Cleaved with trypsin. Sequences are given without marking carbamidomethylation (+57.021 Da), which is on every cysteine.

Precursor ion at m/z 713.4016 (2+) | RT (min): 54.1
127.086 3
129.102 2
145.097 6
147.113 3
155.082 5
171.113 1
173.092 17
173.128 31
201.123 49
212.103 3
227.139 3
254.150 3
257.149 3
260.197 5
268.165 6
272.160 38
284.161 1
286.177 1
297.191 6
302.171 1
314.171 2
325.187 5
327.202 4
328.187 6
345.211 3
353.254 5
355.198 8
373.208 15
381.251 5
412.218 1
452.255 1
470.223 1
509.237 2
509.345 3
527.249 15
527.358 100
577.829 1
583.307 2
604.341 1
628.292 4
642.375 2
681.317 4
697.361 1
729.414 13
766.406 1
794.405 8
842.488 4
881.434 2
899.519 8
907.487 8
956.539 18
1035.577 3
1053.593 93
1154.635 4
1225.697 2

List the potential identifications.
SLATPGGISDPGLIK [99%]

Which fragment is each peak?
mz,ion
127.086,internal PG-CO
129.102,y1-H2O+
145.097,internal AT-CO
147.113,y1+
155.082,internal PG
171.113,internal GI
173.092,internal AT
173.128,a2+
201.123,b2+
212.103,internal PGG
254.150,b3-H2O+
260.197,y2+
268.165,internal PGL
272.160,b3+
286.177,internal LAT
325.187,internal PGGI
345.211,a4+
355.198,b4-H2O+
373.208,b4+
381.251,internal PGLI
412.218,internal PGGIS
452.255,b5-H2O+
527.249,internal PGGISD
527.358,y5+
577.829,y12++
604.341,y13-H2O++
729.414,y7+
766.406,b9-H2O+
881.434,b10-H2O+
899.519,y9+
956.539,y10+
1035.577,y11-H2O+
1053.593,y11+
1154.635,y12+